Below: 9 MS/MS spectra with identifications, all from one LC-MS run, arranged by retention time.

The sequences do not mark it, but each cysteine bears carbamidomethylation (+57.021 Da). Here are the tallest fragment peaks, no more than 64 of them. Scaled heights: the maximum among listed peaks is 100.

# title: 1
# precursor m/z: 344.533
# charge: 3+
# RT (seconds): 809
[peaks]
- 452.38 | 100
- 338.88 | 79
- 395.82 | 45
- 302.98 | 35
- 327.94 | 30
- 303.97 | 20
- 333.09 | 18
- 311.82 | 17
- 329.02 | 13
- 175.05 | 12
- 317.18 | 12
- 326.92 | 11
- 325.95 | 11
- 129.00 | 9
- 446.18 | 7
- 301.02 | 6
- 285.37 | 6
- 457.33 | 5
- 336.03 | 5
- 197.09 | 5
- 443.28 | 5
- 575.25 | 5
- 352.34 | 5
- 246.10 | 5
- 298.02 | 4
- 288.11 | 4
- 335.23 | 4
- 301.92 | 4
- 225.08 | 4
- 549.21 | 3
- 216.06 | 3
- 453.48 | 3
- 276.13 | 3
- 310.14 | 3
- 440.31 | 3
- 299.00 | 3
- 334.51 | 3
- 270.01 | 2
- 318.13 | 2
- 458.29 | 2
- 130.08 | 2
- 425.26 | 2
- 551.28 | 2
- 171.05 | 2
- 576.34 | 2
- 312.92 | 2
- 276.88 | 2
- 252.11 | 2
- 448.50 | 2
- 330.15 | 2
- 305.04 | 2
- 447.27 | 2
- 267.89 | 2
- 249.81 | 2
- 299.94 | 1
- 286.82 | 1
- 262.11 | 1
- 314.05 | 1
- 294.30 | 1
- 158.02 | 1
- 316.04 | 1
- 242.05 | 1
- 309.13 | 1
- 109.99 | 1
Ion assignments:
- 175.05: y1
- 246.10: y2
- 317.18: y3
- 446.18: y4
- 575.25: y5
- 288.11: y5^2
- 352.34: y6^2
- 395.82: y7^2
- 452.38: y8^2
- 457.33: b4
- 225.08: b2-NH3
- 447.27: y4 13C
- 458.29: b4 13C
- 576.34: y5 13C
Candidate peptides: {"KLSKEEAAR": 0.99}
Mods: none
Share of listed intensity explained: 38%
Backbone bonds with an ion: 8 of 8
Organism: Thermaerobacillus caldiproteolyticus
Precursor neutral mass: 1030.577 Da

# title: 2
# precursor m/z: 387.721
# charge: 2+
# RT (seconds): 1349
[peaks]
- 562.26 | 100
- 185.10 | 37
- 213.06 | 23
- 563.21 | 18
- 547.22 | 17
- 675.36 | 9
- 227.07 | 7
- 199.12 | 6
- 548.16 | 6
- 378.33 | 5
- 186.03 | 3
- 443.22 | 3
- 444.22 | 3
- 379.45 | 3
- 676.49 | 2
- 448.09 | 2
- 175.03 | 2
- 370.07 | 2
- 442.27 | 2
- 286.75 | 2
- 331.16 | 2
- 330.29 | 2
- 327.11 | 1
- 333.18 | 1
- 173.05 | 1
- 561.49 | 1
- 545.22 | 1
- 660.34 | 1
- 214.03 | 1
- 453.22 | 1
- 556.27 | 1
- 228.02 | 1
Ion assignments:
- 448.09: y4
- 562.26: y5
- 675.36: y6
- 213.06: b2
- 185.10: a2
- 563.21: y5 13C
- 676.49: y6 13C
Candidate peptides: {"VINDSVK": 0.98}
Mods: none
Share of listed intensity explained: 72%
Backbone bonds with an ion: 3 of 6
Organism: Thermaerobacillus caldiproteolyticus
Precursor neutral mass: 773.427 Da

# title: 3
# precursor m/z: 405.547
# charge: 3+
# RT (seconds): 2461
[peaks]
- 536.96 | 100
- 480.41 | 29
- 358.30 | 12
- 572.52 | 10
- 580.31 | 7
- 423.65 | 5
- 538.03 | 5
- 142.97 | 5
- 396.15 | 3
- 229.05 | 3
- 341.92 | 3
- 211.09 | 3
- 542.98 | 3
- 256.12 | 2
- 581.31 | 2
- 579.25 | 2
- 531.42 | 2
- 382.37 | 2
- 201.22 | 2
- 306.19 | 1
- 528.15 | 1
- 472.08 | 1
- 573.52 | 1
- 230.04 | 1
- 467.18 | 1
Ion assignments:
- 341.92: y6^2
- 480.41: y8^2
- 536.96: y9^2
- 358.30: y9^3
- 572.52: y10^2
- 142.97: b2
- 256.12: b3
Candidate peptides: {"AAINYAIEHGR": 0.99}
Mods: none
Share of listed intensity explained: 78%
Backbone bonds with an ion: 4 of 10
Organism: Thermaerobacillus caldiproteolyticus
Precursor neutral mass: 1213.619 Da

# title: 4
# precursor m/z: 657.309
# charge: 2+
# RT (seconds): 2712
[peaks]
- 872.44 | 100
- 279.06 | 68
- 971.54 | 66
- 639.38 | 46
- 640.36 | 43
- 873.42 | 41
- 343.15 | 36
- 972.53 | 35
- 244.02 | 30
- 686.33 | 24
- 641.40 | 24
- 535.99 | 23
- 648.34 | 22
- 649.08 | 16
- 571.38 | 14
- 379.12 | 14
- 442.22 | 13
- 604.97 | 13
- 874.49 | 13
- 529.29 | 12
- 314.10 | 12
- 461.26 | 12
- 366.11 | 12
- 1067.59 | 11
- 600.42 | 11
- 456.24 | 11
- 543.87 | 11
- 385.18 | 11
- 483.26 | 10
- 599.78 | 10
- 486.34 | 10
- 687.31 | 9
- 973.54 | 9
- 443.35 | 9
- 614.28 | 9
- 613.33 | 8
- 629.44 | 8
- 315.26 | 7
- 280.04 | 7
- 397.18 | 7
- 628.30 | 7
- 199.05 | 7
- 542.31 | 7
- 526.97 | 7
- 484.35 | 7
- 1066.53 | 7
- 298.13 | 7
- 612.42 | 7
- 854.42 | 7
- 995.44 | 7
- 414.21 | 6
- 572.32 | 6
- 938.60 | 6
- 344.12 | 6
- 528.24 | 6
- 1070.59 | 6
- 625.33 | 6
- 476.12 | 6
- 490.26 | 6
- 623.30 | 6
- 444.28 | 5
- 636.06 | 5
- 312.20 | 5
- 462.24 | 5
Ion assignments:
- 456.24: y4
- 571.38: y5
- 686.33: y6
- 872.44: y7
- 971.54: y8
- 486.34: y8^2
- 1070.59: y9
- 535.99: y9^2
- 599.78: y11^2
- 244.02: b3
- 343.15: b4
- 442.22: b5
- 628.30: b6
- 995.44: b9
- 1066.53: b10
- 854.42: y7-H2O
- 414.21: a5
- 648.34: p-H2O^2
- 572.32: y5 13C
- 687.31: y6 13C
- 873.42: y7 13C
- 972.53: y8 13C
Candidate peptides: {"DGAVVWDDHATK": 0.99}
Mods: none
Share of listed intensity explained: 49%
Backbone bonds with an ion: 9 of 11
Organism: Thermaerobacillus caldiproteolyticus
Precursor neutral mass: 1312.603 Da

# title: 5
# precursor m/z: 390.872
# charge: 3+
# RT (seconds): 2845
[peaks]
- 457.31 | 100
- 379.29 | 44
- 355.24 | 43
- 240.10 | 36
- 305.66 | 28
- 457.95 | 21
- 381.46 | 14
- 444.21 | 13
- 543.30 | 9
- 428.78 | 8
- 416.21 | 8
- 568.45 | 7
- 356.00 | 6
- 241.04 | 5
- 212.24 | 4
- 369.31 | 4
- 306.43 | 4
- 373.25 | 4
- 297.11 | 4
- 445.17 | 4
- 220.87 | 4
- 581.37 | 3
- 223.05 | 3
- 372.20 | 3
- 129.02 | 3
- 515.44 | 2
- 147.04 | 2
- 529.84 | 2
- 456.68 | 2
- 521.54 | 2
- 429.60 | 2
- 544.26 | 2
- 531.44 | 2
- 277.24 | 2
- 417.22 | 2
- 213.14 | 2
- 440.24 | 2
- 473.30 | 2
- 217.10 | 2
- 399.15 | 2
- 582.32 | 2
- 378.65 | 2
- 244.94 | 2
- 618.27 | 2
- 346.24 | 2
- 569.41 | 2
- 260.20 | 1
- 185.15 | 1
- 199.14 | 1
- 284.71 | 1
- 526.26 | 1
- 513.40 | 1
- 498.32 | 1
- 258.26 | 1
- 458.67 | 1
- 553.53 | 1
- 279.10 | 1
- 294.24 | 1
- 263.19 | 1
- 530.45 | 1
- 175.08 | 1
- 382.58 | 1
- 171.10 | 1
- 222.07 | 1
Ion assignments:
- 369.31: y3
- 440.24: y4
- 277.24: y5^2
- 305.66: y6^2
- 355.24: y7^2
- 428.78: y8^2
- 457.31: y9^2
- 240.10: b2-H2O
- 444.21: b4-H2O
- 543.30: b5-H2O
Candidate peptides: {"EQGFVGLAGHR": 0.99}
Mods: none
Share of listed intensity explained: 55%
Backbone bonds with an ion: 7 of 10
Organism: Thermaerobacillus caldiproteolyticus
Precursor neutral mass: 1169.594 Da

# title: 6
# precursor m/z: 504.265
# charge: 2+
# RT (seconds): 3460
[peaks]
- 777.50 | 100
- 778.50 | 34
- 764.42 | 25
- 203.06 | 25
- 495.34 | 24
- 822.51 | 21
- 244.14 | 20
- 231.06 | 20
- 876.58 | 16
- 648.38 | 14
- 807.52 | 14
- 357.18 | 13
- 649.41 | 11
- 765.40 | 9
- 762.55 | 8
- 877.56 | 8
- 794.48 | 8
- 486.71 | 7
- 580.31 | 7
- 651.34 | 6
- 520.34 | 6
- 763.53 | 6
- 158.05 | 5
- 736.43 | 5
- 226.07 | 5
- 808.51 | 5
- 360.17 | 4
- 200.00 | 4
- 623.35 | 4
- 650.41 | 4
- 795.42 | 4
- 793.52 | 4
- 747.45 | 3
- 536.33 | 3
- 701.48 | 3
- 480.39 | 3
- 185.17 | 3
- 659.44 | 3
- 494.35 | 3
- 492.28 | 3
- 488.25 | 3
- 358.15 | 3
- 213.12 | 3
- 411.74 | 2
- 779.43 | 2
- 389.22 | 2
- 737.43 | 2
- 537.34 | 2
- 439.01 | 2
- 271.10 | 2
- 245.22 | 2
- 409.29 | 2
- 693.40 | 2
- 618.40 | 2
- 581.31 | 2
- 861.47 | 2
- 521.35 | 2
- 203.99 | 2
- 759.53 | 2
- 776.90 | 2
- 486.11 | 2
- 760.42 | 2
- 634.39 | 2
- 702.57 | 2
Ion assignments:
- 244.14: y2
- 357.18: y3
- 520.34: y4
- 648.38: y5
- 777.50: y6
- 876.58: y7
- 231.06: b2
- 360.17: b3
- 488.25: b4
- 651.34: b5
- 764.42: b6
- 861.47: b7
- 213.12: b2-H2O
- 747.45: b6-NH3
- 203.06: a2
- 623.35: a5
- 736.43: a6
- 495.34: p-H2O^2
- 358.15: y3 13C
- 521.35: y4 13C
- 765.40: b6 13C
- 778.50: y6 13C
- 877.56: y7 13C
Candidate peptides: {"MVEQYLPK": 0.99}
Mods: none
Share of listed intensity explained: 67%
Backbone bonds with an ion: 7 of 7
Organism: Thermaerobacillus caldiproteolyticus
Precursor neutral mass: 1006.515 Da

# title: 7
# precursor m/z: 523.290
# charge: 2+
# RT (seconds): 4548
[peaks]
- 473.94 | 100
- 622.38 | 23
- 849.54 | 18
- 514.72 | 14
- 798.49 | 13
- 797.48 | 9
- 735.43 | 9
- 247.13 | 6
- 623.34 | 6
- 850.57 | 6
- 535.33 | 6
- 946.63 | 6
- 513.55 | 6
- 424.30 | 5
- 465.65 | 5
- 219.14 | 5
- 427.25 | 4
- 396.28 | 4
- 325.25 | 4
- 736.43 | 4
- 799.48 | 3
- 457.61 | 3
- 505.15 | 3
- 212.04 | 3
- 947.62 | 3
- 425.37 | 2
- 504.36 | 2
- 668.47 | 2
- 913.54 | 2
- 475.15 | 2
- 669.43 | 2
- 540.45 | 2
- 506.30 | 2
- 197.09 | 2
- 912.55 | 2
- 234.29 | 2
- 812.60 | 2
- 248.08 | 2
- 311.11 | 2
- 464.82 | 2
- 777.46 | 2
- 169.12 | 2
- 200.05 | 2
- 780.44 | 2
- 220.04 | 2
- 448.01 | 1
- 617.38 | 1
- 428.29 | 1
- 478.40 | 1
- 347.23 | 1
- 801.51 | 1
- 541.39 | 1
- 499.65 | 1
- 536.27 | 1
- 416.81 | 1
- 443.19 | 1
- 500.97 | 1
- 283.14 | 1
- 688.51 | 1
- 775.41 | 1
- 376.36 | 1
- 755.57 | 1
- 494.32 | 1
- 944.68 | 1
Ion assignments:
- 535.33: y5
- 622.38: y6
- 735.43: y7
- 849.54: y8
- 946.63: y9
- 473.94: y9^2
- 424.30: b4
- 396.28: a4
- 536.27: y5 13C
- 623.34: y6 13C
- 736.43: y7 13C
- 850.57: y8 13C
- 947.62: y9 13C
Candidate peptides: {"VPNLSGMLSK": 0.99}
Mods: none
Share of listed intensity explained: 58%
Backbone bonds with an ion: 5 of 9
Organism: Thermaerobacillus caldiproteolyticus
Precursor neutral mass: 1044.565 Da

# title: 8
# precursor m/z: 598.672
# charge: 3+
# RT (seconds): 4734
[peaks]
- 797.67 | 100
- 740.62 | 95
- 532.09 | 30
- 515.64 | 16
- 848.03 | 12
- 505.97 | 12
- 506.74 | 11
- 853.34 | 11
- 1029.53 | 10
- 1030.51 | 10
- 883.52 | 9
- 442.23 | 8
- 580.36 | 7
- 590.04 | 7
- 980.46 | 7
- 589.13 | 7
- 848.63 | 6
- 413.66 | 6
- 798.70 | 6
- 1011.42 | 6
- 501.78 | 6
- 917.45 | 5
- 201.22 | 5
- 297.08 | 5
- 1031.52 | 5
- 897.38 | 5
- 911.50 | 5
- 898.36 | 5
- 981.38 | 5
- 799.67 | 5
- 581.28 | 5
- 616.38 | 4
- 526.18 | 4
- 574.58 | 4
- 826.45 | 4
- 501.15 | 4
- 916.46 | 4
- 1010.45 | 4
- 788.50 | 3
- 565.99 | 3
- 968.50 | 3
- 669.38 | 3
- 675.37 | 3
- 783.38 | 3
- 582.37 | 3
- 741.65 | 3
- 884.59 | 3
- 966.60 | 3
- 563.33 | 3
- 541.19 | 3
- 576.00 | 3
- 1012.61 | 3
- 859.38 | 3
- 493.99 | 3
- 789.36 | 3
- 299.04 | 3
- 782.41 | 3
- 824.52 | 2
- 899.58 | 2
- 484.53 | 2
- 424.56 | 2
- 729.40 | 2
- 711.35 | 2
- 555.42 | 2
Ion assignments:
- 616.38: y5
- 729.40: y6
- 826.45: y7
- 883.52: y8
- 442.23: y8^2
- 563.33: y10^2
- 740.62: y13^2
- 797.67: y14^2
- 532.09: y14^3
- 848.03: y15^2
- 201.22: b2
- 541.19: b5
- 669.38: b6
- 782.41: b7
- 911.50: b8
- 968.50: b9
- 824.52: b15^2
- 884.59: y8 13C
Candidate peptides: {"VTNPEKIEGPLQEVIK": 0.99}
Mods: none
Share of listed intensity explained: 56%
Backbone bonds with an ion: 11 of 15
Organism: Thermaerobacillus caldiproteolyticus
Precursor neutral mass: 1792.994 Da

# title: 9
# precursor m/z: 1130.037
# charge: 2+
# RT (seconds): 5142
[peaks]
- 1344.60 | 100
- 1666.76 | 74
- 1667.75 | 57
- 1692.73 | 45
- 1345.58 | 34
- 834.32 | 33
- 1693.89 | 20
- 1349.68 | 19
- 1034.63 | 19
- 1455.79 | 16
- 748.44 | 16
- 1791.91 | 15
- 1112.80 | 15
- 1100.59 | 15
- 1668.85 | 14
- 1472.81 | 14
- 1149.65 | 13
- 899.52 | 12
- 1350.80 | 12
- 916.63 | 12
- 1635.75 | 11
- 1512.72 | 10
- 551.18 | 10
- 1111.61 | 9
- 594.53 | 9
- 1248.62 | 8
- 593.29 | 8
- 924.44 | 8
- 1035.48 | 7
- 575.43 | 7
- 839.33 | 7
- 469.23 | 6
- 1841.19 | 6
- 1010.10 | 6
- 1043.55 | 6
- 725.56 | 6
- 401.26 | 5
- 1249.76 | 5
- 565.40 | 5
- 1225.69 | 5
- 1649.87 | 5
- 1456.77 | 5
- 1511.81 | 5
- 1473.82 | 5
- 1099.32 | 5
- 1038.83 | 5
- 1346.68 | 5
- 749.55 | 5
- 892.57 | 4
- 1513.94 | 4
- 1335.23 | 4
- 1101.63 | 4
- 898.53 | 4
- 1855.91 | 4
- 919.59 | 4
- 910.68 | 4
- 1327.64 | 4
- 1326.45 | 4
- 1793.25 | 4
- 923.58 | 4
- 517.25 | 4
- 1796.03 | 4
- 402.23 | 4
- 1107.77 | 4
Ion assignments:
- 748.44: y6
- 1034.63: y9
- 1149.65: y10
- 1248.62: y11
- 1349.68: y12
- 1512.72: y13
- 1666.76: y15
- 834.32: y15^2
- 899.52: y16^2
- 593.29: b6
- 1225.69: b12
- 1511.81: b15
- 1649.87: y15-NH3
- 565.40: a6
- 749.55: y6 13C
- 1035.48: y9 13C
- 1249.76: y11 13C
- 1350.80: y12 13C
- 1667.75: y15 13C
Candidate peptides: {"AIGYGMPGYTVDGNDPLEVYK": 0.90}
Mods: none
Share of listed intensity explained: 40%
Backbone bonds with an ion: 8 of 20
Organism: Thermaerobacillus caldiproteolyticus
Precursor neutral mass: 2258.059 Da

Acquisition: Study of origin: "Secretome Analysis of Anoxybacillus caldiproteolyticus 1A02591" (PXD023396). Sample from Thermaerobacillus caldiproteolyticus. Experimental condition: strain: 1A02591; material: culture supernatant (secretome); medium: casein medium (0.3% casein, 0.2% yeast extract, artificial seawater, pH 7.5); time: 12 h growth at 55°C; extract: TCA/acetone precipitated proteins, trypsin digest; genome: JAEILW000000000. Proteins were cut into peptides with trypsin. Data were collected with CID fragmentation on LTQ Orbitrap Elite. The fragment scans are low resolution (about ±0.5 m/z).